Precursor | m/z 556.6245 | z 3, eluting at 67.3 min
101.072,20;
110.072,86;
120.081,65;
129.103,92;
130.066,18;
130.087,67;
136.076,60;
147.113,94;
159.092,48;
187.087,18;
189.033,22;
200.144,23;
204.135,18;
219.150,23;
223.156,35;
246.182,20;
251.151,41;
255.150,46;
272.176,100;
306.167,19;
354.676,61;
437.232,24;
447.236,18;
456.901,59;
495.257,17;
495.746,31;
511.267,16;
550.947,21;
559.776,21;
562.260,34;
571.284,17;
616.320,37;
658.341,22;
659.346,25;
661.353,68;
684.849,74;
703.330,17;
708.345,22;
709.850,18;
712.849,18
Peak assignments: y1 at 147.113, y2 at 246.182, y6 at 661.353, y9 2+ at 495.257, y10 2+ at 559.776, y11 2+ at 616.320, y12 2+ at 684.849, y12 3+ at 456.901, b3 at 437.232, y1-H2O at 129.103, y1-NH3 at 130.087, b8-NH3 2+ at 495.746, b12-NH3 2+ at 703.330, a2 at 272.176, prec-NH3 3+ at 550.947, internal-IH-CO at 223.156, internal-IH at 251.151, immonium Q at 101.072, immonium H at 110.072, immonium W at 159.092
Top hit: WIHIEGRN(deam)ASEQVK
Confidence in the match: likely
Also possible: WIHIEGRNASEQ(deam)VK (long shot)
From protein: Ketohexokinase (KHK, P50053)

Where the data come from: The sample originates from Homo sapiens. Conditions of this sample: method: Q Exactive, LC-MS/MS. The peptides result from digestion with trypsin. Spectra were acquired by HCD fragmentation.